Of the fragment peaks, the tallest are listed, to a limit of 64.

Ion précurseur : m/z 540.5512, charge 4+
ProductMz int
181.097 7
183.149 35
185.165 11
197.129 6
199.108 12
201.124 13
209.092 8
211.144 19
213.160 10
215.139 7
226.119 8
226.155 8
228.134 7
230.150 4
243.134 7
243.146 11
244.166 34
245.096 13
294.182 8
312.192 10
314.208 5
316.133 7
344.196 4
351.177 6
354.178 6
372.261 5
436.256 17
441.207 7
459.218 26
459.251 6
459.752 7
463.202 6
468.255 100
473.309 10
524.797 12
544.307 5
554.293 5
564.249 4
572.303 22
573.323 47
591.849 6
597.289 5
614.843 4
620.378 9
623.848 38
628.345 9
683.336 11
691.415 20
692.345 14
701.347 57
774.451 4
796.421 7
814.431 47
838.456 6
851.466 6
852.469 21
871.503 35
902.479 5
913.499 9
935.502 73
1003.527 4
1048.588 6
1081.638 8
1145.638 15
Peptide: NKSEIELVTPLPM(+15.99)AFTKPK - confident
Molecular formula: C98H163N23O29S; Calculated mass: 2158.1708 Da; Precursor error: +2.3 ppm; Explained intensity: 92%; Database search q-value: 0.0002; Protein: Sulfide dehydrogenase, flavoprotein subunit, putative (CT1025, Q8KDM1); Position in protein: 181-199; Neutral mass: 2158.176 Da
Peak labels: 244.166 -> y2; 372.261 -> y3; 473.309 -> y4; 620.378 -> y5; 691.415 -> y6; 838.456 -> y7; 935.502 -> y8; 468.255 -> y8²⁺; 1048.588 -> y9; 524.797 -> y9²⁺; 1145.638 -> y10; 573.323 -> y10²⁺; 623.848 -> y11²⁺; 243.146 -> b2; 459.218 -> b4; 572.303 -> b5; 701.347 -> b6; 351.177 -> b6²⁺; 814.431 -> b7; 913.499 -> b8; 226.155 -> y2-H2O; 774.451 -> y7-CH4SO; 871.503 -> y8-CH4SO; 436.256 -> y8-CH4SO²⁺; 459.251 -> y8-H2O²⁺; 1081.638 -> y10-CH4SO; 591.849 -> y11-CH4SO²⁺; 614.843 -> y11-H2O²⁺; 226.119 -> b2-NH3; 441.207 -> b4-H2O; 554.293 -> b5-H2O; 683.336 -> b6-H2O; 796.421 -> b7-H2O; 544.307 -> a5; 181.097 -> int TP-H2O; 183.149 -> int PL-CO; 185.165 -> int LV-CO; 199.108 -> int TP; 201.124 -> int VT; 211.144 -> int PL; 213.160 -> int LV; 215.139 -> int EI-CO; 230.150 -> int TK; 243.134 -> int EI; 245.096 -> int PM(+15.99); 294.182 -> int TPL-H2O; 312.192 -> int TPL; 314.208 -> int LVT; 316.133 -> int PM(+15.99)A; 463.202 -> int PM(+15.99)AF; 564.249 -> int PM(+15.99)AFT; 692.345 -> int PM(+15.99)AFTK; 459.752 -> y8-H2O²⁺ M+1

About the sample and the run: The material is from Chlorobaculum tepidum TLS. Experimental condition: material: extracellular sulfur globules; time: 20 hours post incubation. The digesting enzyme was trypsin. Fragmentation method: HCD.